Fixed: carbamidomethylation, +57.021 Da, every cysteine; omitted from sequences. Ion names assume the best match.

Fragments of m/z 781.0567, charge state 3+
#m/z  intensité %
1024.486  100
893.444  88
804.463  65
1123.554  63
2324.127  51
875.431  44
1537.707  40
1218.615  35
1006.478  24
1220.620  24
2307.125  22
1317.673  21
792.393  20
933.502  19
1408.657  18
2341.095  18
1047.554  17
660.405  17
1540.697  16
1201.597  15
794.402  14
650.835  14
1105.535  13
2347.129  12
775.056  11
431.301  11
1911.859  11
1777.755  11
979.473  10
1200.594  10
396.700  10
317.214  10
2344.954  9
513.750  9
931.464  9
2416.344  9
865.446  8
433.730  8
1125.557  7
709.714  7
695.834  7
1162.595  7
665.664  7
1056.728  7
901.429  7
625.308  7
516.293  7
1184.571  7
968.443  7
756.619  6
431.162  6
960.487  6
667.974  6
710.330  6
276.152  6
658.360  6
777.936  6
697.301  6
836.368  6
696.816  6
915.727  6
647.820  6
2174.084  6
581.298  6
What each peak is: 317.214 y3 | 396.700 b7^2+ | 581.298 y11^2+ | 647.820 b12^2+ | 650.835 y13-17^2+ | 660.405 y6 | 695.834 b13-18^2+ | 775.056 p-18^3+ | 792.393 b7 | 804.463 y8 | 865.446 a8 | 875.431 b8-18 | 893.444 b8 | 933.502 y9 | 1006.478 b9-18 | 1024.486 b9 | 1047.554 y10 | 1105.535 b10-18 | 1123.554 b10 | 1200.594 y12-18 | 1201.597 y12-17 | 1218.615 y12 | 1317.673 y13 | 1408.657 b13 | 1537.707 b14 | 1911.859 b18
Assignment: RLTGSYNTMVGNNEGSMVLGLK - firm
Mods: none
Elemental formula: C98H165N29O33S2
Share of listed intensity explained: 64%
Bonds covered: 11 of 21
Taxon: Mus musculus
Observed mass: 2340.148 Da
Residues the ladder does not order: R1-N7, G15-S16, M17-V18, G20-K22

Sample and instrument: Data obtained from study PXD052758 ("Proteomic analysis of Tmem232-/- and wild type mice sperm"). The sample was sourced from Mus musculus. Proteins were subjected to digestion with trypsin. For these measurements the instrument was timsTOF Pro. Where isotope peaks gave a fragment's charge, it was converted to its singly charged m/z.